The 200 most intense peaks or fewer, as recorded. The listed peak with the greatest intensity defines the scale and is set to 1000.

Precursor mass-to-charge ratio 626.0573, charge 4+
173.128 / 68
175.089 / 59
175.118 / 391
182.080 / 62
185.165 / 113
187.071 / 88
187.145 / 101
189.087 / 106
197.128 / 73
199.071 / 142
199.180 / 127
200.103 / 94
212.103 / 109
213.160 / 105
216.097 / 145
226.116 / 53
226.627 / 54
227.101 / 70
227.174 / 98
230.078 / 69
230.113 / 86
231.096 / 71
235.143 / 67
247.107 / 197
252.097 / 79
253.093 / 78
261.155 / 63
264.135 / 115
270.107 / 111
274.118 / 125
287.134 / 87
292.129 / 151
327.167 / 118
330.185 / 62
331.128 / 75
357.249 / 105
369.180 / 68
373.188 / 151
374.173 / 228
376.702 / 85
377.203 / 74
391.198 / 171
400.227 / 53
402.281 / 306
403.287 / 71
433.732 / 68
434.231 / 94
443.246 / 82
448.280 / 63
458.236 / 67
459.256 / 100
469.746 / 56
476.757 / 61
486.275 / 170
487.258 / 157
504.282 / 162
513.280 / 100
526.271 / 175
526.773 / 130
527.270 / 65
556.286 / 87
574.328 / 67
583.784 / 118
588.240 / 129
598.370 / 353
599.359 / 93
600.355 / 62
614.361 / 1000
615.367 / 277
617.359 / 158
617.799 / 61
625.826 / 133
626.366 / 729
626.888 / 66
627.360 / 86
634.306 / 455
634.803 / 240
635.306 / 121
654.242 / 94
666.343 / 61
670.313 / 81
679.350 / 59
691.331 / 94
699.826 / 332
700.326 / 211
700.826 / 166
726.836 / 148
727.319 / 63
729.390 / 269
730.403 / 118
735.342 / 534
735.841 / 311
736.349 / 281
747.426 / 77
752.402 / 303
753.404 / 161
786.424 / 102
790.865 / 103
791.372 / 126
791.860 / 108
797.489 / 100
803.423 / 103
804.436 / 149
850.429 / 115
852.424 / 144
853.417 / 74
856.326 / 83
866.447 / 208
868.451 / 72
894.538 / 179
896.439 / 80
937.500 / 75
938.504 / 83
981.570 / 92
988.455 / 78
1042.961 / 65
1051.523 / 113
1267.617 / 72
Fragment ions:
175.118,y1
402.281,y3
614.361,y5
729.390,y6
866.447,y7
433.732,y7^2
937.500,y8
1051.523,y9
526.271,y9^2
583.784,y10^2
1267.617,y11
634.306,y11^2
699.826,y12^2
735.342,y13^2
292.129,b2
391.198,b3
504.282,b4
617.359,b5
803.423,b7
726.836,y13-NH3^2
790.865,y14-NH3^2
274.118,b2-H2O
373.188,b3-H2O
374.173,b3-NH3
486.275,b4-H2O
487.258,b4-NH3
599.359,b5-H2O
264.135,a2
185.165,int(VL-CO)
187.071,int(AD)
199.180,int(LL-CO)
200.103,int(QA)
212.103,int(TQ-H2O)
213.160,int(VL)
227.174,int(LL)
230.078,int(DN)
230.113,int(TQ)
253.093,int(HD)
331.128,int(TDN)
403.287,y3+i
526.773,y9^2+i
527.270,y9^2+2i
615.367,y5+i
634.803,y11^2+i
635.306,y11^2+2i
700.326,y12^2+i
700.826,y12^2+2i
735.841,y13^2+i
736.349,y13^2+2i
791.372,y14-NH3^2+i
938.504,y8+i
First choice: QYVLLADTQAMTDNAHDPDKVR 0.99
Mods: none
Formula: C106H169N31O37S
Error: -0.6 ppm
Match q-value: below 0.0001
Protein: Tryptophan--tRNA ligase (trpS, Q1LRA0)
Organism: Cupriavidus metallidurans
Residues whose order the peaks leave open: Q1-Y2, A6-D7, T8-Q9, P18-D19, K20-V21

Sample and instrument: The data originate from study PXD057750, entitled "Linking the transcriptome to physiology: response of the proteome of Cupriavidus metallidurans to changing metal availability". Sampled organism(s): Cupriavidus metallidurans CH34. Experimental condition: medium: Tris-buffered mineral salt medium with sodium gluconate. Enzyme used for proteolysis: trypsin. Note that the data were acquired on Orbitrap Exploris 480 with HCD fragmentation.